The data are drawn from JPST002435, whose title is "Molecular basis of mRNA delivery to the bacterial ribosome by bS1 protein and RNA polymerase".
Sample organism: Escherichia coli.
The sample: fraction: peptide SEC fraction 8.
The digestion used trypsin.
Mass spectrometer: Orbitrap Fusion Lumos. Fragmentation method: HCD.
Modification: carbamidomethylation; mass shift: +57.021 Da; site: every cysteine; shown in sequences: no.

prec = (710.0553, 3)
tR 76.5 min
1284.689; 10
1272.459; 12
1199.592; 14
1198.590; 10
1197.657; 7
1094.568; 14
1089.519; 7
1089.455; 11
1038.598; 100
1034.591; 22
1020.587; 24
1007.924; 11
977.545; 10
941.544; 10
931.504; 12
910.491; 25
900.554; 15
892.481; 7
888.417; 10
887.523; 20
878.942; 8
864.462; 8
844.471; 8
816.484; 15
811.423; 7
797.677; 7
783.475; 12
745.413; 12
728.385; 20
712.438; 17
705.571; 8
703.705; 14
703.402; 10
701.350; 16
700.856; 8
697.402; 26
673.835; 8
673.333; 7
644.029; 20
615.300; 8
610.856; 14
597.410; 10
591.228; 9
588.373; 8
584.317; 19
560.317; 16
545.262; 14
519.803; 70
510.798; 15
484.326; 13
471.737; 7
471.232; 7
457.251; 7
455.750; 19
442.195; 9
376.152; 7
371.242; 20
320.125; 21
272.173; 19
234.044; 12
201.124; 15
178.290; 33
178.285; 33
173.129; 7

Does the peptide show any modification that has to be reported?
No modification to report.

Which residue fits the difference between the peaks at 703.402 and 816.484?
The interval measures 113.082 and matches leucine or isoleucine (L/I), residue mass 113.084.

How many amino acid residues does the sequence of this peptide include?
Length: 19 residues.

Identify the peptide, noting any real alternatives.
RAGADLIFSYFALDLAEKK
Assignment confidence: confident

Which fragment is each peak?
- y5, 588.373
- y6 +D, 703.402
- y7 +L, 816.484
- y8 +A, 887.523
- y9 +F, 1034.591
- y10 +Y, 1197.657
- y11 +S, 1284.689
- b5, 471.232
- b6 +L, 584.317
- b7 +I, 697.402
- b8 +F, 844.471
- b9 +S, 931.504
- b10 +Y, 1094.568
- b9-H2O²⁺, 457.251

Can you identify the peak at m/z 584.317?
m/z 584.317 is due to b6, that is, the first 6 residues (RAGADL), charge 1+.

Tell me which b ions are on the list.
b5, b6, b7, b8, b9 and b10.

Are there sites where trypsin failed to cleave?
Cleavage did not occur after R1 and K18; the total is 2.

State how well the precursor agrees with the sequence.
+3.6 ppm, based on a calculated m/z of 710.0528.